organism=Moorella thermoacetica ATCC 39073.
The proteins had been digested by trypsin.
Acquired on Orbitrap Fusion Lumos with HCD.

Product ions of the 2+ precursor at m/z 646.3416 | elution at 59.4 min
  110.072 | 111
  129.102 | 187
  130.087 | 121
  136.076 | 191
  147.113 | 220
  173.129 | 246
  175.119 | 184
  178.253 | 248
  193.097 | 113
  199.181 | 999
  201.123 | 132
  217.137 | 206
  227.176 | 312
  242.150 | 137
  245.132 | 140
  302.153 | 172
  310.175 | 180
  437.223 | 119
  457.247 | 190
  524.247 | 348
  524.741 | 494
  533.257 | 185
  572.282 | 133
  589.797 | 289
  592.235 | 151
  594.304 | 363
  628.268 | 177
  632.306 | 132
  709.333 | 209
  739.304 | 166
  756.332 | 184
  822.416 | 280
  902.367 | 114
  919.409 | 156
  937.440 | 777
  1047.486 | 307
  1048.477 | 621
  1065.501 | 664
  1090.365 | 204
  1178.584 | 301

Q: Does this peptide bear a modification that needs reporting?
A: Modifications to report: none.

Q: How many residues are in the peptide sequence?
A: The peptide is 10 residues long.

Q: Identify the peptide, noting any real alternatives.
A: ILQDLDHFYK [99%]

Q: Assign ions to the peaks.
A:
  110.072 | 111 [imm(H)]
  129.102 | 187 [y1-H2O]
  130.087 | 121 [y1-NH3]
  136.076 | 191 [imm(Y)]
  147.113 | 220 [y1]
  173.129 | 246 [unassigned]
  175.119 | 184 [unassigned]
  178.253 | 248 [unassigned]
  193.097 | 113 [unassigned]
  199.181 | 999 [a2]
  201.123 | 132 [unassigned]
  217.137 | 206 [unassigned]
  227.176 | 312 [b2]
  242.150 | 137 [internal LQ]
  245.132 | 140 [unassigned]
  302.153 | 172 [unassigned]
  310.175 | 180 [y2]
  437.223 | 119 [unassigned]
  457.247 | 190 [y3]
  524.247 | 348 [y8-H2O^2+]
  524.741 | 494 [y8-NH3^2+]
  533.257 | 185 [y8^2+]
  572.282 | 133 [unassigned]
  589.797 | 289 [y9^2+]
  592.235 | 151 [unassigned]
  594.304 | 363 [y4]
  628.268 | 177 [unassigned]
  632.306 | 132 [unassigned]
  709.333 | 209 [y5]
  739.304 | 166 [unassigned]
  756.332 | 184 [unassigned]
  822.416 | 280 [y6]
  902.367 | 114 [unassigned]
  919.409 | 156 [unassigned]
  937.440 | 777 [y7]
  1047.486 | 307 [y8-H2O]
  1048.477 | 621 [y8-NH3]
  1065.501 | 664 [y8]
  1090.365 | 204 [unassigned]
  1178.584 | 301 [y9]